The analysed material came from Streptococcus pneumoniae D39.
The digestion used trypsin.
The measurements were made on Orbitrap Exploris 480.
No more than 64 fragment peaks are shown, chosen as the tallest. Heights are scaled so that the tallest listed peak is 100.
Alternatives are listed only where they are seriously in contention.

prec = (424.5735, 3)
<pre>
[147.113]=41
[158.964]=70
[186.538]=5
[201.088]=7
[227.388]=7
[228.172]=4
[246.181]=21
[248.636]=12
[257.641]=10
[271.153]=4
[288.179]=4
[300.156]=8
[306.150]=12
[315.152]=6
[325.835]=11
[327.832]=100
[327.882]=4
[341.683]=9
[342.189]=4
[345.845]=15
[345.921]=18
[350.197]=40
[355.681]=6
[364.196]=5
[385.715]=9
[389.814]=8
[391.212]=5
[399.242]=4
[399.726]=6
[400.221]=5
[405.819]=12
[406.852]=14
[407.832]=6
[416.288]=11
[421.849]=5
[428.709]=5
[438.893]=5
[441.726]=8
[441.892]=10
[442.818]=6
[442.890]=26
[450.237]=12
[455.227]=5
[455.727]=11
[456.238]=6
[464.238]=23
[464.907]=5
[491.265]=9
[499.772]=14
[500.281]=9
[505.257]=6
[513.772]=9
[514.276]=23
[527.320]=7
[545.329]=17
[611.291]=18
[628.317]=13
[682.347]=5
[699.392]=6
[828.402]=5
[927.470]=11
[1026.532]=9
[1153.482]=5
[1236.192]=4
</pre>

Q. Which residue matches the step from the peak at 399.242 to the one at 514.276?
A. The spacing of 115.034 matches aspartate (D), whose residue mass is 115.027.

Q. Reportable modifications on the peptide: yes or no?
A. No, none.

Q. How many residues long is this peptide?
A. It has 11 residues.

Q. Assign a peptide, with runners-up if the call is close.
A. RNKDNVEAVVK
Estimated confidence: near certain

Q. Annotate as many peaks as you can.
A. 147.11: y(1); 246.18: y(2); 416.29: y(4); 545.33: y(5); 271.15: b(2); 399.24: b(3); 514.28: b(4); 257.64: b(4)^2; 628.32: b(5); 364.20: b(6)^2; 927.47: b(8); 464.24: b(8)^2; 1026.53: b(9); 513.77: b(9)^2; 228.17: y(2)-18; 527.32: y(5)-18; 248.64: b(4)-18^2; 611.29: b(5)-17; 306.15: b(5)-17^2; 355.68: b(6)-17^2; 455.23: b(8)-18^2; 455.73: b(8)-17^2; 505.26: b(9)-17^2; 300.16: internal-VEA